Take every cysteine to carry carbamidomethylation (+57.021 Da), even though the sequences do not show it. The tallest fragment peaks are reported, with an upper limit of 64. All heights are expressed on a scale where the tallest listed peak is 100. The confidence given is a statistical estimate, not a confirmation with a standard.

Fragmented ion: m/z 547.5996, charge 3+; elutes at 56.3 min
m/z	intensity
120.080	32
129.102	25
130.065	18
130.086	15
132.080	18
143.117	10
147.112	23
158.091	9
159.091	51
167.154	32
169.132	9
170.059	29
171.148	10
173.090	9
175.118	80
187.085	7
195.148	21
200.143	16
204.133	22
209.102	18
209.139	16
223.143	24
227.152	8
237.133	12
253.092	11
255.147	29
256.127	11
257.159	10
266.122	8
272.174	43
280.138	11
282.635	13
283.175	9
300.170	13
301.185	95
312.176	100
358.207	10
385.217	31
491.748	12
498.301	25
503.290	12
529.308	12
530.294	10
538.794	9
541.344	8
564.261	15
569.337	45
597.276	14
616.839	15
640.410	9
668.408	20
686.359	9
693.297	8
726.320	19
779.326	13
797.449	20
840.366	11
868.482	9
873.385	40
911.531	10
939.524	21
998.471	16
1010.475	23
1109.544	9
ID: WLMPMHQTDSLPGK 0.90
Mods: none | Molecular formula: C73H113N19O20S2 | Explained intensity: 23% | Backbone bonds with an ion: 5 of 13 | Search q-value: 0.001 | Measured neutral mass: 1639.777 Da | Stretches of unproven order: W1-L2, M3-M5, H6-L11
Peak labels: 301.185 [y3]; 159.091 [imm W]; 272.174 [a2]; 129.102 [y1-18]; 147.112 [y1]; 204.133 [y2]; 130.086 [y1-17]; 300.170 [b2]; 491.748 [y9^2]; 283.175 [y3-18]

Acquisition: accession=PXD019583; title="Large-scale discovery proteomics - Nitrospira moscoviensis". Sample species: Nitrospira moscoviensis. Conditions of this sample: run type: fraction series; strain: M-1; genome: NZ_CP011801.1; material: cells; medium: NOB mineral salts medium with nitrite; setting: membrane bioreactor, steady state; extract: soluble protein fraction, high pH reversed-phase fractionated; fraction: high pH fraction 6. The peptides come from proteins digested with trypsin. Instrument = Q Exactive.